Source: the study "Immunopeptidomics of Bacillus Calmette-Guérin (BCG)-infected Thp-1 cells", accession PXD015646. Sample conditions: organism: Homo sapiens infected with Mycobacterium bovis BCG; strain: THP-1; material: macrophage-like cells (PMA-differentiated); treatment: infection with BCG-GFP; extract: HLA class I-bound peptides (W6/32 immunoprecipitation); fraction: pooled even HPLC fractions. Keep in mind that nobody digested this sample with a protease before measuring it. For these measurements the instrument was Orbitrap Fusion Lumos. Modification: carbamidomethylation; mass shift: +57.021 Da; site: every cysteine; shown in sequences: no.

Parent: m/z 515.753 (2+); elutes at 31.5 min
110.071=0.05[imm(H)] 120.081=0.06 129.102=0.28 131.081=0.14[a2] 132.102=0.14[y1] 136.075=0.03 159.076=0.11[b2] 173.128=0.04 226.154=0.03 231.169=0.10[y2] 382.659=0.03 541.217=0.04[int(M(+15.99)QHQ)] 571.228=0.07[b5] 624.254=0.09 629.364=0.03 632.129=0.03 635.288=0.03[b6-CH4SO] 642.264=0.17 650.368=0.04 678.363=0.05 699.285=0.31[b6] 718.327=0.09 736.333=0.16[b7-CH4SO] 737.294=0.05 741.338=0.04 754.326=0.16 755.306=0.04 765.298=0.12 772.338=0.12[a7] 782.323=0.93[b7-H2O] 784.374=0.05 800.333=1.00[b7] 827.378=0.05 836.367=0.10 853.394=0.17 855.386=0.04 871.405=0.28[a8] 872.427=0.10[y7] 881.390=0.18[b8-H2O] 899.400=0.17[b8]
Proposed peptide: SAM(+15.99)QHQTVL
Match confidence: 0.99
Other contenders: n/a
PTMs: oxidation on M3
Formula: C42H71N13O15S
Matched intensity: 68%
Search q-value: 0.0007
Neutral mass: 1029.491 Da
Residues whose order the peaks leave open: S1-A2, M3-H5